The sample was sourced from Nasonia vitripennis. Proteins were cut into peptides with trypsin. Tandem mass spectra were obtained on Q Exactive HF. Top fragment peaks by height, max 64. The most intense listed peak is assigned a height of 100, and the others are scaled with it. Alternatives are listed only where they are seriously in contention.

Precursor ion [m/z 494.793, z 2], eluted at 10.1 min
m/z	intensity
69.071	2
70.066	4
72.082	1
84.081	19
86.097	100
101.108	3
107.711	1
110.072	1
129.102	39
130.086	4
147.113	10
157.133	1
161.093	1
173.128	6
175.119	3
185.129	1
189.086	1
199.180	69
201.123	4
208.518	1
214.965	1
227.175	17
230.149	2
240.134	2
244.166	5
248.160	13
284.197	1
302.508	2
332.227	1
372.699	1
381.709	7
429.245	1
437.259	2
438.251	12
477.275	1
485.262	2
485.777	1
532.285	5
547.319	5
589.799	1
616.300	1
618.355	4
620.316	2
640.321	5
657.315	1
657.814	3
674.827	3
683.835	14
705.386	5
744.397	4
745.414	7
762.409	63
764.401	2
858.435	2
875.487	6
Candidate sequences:
1) LLGSASQGKK (0.99)
Chemical formula: C42H77N13O14
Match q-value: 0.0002
Observed mass: 987.571 Da
Annotated peaks:
y1 147.113
y3 332.227
y5 547.319
y6 618.355
y7 705.386
y8 762.409
y8++ 381.709
y9 875.487
y9++ 438.251
b2 227.175
b3 284.197
y1-H2O 129.102
y1-NH3 130.086
y8-H2O 744.397
y8-H2O++ 372.699
y9-H2O++ 429.245
b7-NH3 640.321
a2 199.180
imm. K-NH3 84.081
imm. L/I 86.097
imm. K 101.108